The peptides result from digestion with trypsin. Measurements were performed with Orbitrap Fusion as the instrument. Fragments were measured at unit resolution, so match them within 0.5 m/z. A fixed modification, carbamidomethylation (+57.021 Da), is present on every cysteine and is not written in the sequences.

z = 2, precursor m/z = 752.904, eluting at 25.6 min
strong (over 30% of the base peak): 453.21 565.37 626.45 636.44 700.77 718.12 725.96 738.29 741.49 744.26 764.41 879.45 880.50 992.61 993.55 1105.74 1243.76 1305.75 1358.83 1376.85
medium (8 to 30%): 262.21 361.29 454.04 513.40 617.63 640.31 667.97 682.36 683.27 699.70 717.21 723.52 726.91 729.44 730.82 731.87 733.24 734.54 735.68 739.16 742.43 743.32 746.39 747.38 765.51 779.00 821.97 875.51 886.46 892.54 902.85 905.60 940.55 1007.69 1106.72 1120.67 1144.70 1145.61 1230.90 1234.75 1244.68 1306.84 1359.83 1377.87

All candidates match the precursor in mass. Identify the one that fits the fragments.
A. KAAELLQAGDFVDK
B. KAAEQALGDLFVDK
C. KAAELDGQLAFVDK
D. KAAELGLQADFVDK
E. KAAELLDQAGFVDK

E, peptide KAAELLDQAGFVDK. Number of matched b and y ions: 14 for A, 11 for B, 12 for C, 14 for D and 19 for E.

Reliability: very strong
Explained peaks: 262.21 is y2 | 361.29 is y3 | 565.37 is y5 | 636.44 is y6 | 764.41 is y7 | 879.45 is y8 | 992.61 is y9 | 1105.74 is y10 | 1234.75 is y11 | 1305.75 is y12 | 1376.85 is y13 | 513.40 is b5 | 626.45 is b6 | 741.49 is b7 | 940.55 is b9 | 1144.70 is b11 | 1243.76 is b12 | 1358.83 is b13 | 723.52 is b7-H2O | 744.26 is parent-H2O++ | 742.43 is b7 M+1 | 765.51 is y7 M+1 | 880.50 is y8 M+1 | 993.55 is y9 M+1 | 1106.72 is y10 M+1 | 1145.61 is b11 M+1 | 1244.68 is b12 M+1 | 1306.84 is y12 M+1 | 1359.83 is b13 M+1 | 1377.87 is y13 M+1